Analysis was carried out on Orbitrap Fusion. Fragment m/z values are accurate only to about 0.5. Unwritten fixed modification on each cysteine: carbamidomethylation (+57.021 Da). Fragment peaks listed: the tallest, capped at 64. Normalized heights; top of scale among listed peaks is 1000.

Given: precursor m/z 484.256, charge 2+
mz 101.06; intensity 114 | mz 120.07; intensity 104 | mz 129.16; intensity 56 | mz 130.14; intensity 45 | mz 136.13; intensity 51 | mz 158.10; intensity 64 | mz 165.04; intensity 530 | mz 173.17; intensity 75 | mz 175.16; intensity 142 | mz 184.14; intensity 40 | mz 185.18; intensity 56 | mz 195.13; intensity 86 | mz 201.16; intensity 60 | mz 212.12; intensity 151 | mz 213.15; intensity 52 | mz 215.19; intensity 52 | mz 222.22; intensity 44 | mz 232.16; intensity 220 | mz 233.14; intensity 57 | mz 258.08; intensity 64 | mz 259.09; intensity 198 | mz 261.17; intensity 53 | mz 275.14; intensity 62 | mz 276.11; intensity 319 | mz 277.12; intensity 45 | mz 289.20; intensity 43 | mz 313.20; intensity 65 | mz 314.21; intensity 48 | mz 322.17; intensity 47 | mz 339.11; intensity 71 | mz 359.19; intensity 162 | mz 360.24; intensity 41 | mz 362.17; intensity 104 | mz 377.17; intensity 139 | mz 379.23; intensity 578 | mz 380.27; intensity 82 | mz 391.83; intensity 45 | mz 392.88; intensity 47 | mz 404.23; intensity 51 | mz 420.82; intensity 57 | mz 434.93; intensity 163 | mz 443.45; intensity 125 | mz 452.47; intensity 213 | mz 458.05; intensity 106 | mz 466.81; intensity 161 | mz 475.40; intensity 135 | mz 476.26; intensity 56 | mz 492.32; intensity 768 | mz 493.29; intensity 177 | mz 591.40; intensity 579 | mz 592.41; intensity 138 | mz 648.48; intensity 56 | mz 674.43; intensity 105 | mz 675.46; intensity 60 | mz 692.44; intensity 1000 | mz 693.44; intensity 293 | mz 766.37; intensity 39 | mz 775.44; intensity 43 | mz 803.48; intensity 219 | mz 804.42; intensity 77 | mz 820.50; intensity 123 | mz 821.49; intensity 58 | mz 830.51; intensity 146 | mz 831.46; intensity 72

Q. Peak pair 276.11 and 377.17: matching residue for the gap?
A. The gap amounts to 101.06; the matching residue is threonine (T) at residue mass 101.05.

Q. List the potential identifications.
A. M(ox)QTVIFGR
Match confidence: very high, 99%

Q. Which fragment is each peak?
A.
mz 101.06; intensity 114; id ? | mz 120.07; intensity 104; id ? | mz 129.16; intensity 56; id ? | mz 130.14; intensity 45; id ? | mz 136.13; intensity 51; id ? | mz 158.10; intensity 64; id y1-NH3 | mz 165.04; intensity 530; id ? | mz 173.17; intensity 75; id ? | mz 175.16; intensity 142; id y1 | mz 184.14; intensity 40; id ? | mz 185.18; intensity 56; id ? | mz 195.13; intensity 86; id ? | mz 201.16; intensity 60; id ? | mz 212.12; intensity 151; id ? | mz 213.15; intensity 52; id ? | mz 215.19; intensity 52; id y2-NH3 | mz 222.22; intensity 44; id ? | mz 232.16; intensity 220; id y2 | mz 233.14; intensity 57; id ? | mz 258.08; intensity 64; id b2-H2O | mz 259.09; intensity 198; id b2-NH3 | mz 261.17; intensity 53; id ? | mz 275.14; intensity 62; id ? | mz 276.11; intensity 319; id b2 | mz 277.12; intensity 45; id ? | mz 289.20; intensity 43; id ? | mz 313.20; intensity 65; id ? | mz 314.21; intensity 48; id ? | mz 322.17; intensity 47; id ? | mz 339.11; intensity 71; id ? | mz 359.19; intensity 162; id b3-H2O | mz 360.24; intensity 41; id ? | mz 362.17; intensity 104; id y3-NH3 | mz 377.17; intensity 139; id b3 | mz 379.23; intensity 578; id y3 | mz 380.27; intensity 82; id y3 13C | mz 391.83; intensity 45; id ? | mz 392.88; intensity 47; id ? | mz 404.23; intensity 51; id ? | mz 420.82; intensity 57; id ? | mz 434.93; intensity 163; id ? | mz 443.45; intensity 125; id ? | mz 452.47; intensity 213; id ? | mz 458.05; intensity 106; id ? | mz 466.81; intensity 161; id ? | mz 475.40; intensity 135; id prec-H2O 2+ | mz 476.26; intensity 56; id ? | mz 492.32; intensity 768; id y4 | mz 493.29; intensity 177; id y4 13C | mz 591.40; intensity 579; id y5 | mz 592.41; intensity 138; id y5 13C | mz 648.48; intensity 56; id ? | mz 674.43; intensity 105; id y6-H2O | mz 675.46; intensity 60; id ? | mz 692.44; intensity 1000; id y6 | mz 693.44; intensity 293; id y6 13C | mz 766.37; intensity 39; id ? | mz 775.44; intensity 43; id b7-H2O | mz 803.48; intensity 219; id y7-NH3 | mz 804.42; intensity 77; id y7-NH3 13C | mz 820.50; intensity 123; id y7 | mz 821.49; intensity 58; id y7 13C | mz 830.51; intensity 146; id ? | mz 831.46; intensity 72; id ?

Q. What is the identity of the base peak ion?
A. m/z 692.44 is labelled y6, which refers to the last 6 residues (TVIFGR), charge 1+.

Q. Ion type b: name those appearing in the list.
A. b2 and b3.

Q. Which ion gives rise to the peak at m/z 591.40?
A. m/z 591.40 is labelled y5, which refers to the last 5 residues (VIFGR), charge 1+.

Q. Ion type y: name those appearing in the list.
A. y1, y2, y3, y4, y5, y6 and y7.